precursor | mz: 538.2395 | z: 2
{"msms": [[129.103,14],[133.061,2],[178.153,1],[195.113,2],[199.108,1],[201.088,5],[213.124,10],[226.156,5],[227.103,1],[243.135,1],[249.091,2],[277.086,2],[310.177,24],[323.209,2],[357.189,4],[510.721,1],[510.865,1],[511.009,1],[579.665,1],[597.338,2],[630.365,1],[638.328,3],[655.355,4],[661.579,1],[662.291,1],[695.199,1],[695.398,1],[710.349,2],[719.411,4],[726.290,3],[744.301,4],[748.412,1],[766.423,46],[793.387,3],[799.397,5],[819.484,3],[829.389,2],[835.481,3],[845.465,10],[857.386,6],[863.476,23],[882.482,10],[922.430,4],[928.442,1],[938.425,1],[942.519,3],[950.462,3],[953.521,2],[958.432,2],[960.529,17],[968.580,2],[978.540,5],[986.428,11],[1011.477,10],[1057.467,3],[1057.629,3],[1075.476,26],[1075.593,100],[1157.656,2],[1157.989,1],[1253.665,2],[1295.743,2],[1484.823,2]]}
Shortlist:
1. M(+15.99)ESDKHLEA - 90%
Modifications: oxidation on M1; Molecular formula: C43H70N12O18S; Cleavages seen: 6 of 8; Species: Homo sapiens; Measured neutral mass: 1074.464 Da; Order not shown by the fragments: S3-D4, K5-H6
Assigned peaks:
m/z 1075.476: p
m/z 986.428: b8
m/z 857.386: b7
m/z 799.397: y7
m/z 201.088: y2-H2O
m/z 922.430: b8-CH4SO
m/z 744.301: b6
m/z 726.290: b6-H2O
m/z 793.387: b7-CH4SO
m/z 829.389: a7
m/z 958.432: a8
m/z 249.091: a2
m/z 597.338: y5
m/z 277.086: b2
m/z 928.442: y8

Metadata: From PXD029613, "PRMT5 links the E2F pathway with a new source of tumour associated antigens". The specimen is from Homo sapiens. Conditions of this sample: strain: HCT116; material: colon cancer cells. Keep in mind that nobody digested this sample with a protease before measuring it. Spectrometer: Orbitrap Fusion Lumos.